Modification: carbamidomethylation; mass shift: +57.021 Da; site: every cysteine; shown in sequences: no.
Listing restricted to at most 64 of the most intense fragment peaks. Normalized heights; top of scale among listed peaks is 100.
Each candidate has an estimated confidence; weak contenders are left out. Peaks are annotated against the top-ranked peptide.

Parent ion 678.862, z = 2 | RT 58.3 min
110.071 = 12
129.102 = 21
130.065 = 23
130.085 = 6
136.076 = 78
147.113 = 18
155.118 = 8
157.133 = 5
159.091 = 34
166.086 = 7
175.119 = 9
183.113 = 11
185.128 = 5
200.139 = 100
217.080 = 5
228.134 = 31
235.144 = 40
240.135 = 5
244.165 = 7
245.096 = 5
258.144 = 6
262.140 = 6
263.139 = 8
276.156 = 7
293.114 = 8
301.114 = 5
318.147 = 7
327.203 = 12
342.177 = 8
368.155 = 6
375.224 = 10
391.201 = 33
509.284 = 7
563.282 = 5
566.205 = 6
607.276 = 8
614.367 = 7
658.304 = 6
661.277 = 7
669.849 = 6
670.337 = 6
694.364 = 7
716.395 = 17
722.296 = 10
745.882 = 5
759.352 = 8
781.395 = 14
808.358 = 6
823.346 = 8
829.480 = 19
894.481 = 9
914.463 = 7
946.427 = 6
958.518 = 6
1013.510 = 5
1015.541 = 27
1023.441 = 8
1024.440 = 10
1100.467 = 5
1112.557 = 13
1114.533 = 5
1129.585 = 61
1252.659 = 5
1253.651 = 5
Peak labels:
ion	m/z
y1	147.113
y2	276.156
y3	375.224
y6	716.395
y7	829.480
y8	958.518
y9	1015.541
y10	1129.585
b2	228.134
b3	342.177
y1-H2O	129.102
y1-NH3	130.085
y2-H2O	258.144
y10-NH3	1112.557
a2	200.139
p-H2O^2	669.849
int NGE	301.114
int NIV	327.203
Proposed peptide: NINGEINNIVEK
Est. probability: 99%
PTMs: none; Elemental formula: C57H97N17O21; Calculated mass: 1355.7045 Da; Backbone bonds with an ion: 8 of 11; Neutral mass: 1355.709 Da; Residues the ladder does not order: N1-I2, N7-I9
Likely co-fragmented peptide: YVETHYTEWTDTDPM[Oxidation]K, 3+, precursor 677.96. Ions: b2 263.139, y3 391.201, y5 607.276, y7 823.346, b8 1023.441

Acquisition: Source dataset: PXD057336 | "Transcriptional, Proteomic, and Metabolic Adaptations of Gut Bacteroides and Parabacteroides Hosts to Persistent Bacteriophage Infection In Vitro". The peptides come from proteins digested with trypsin. The instrument was Orbitrap Exploris 480, and the fragmentation method was HCD.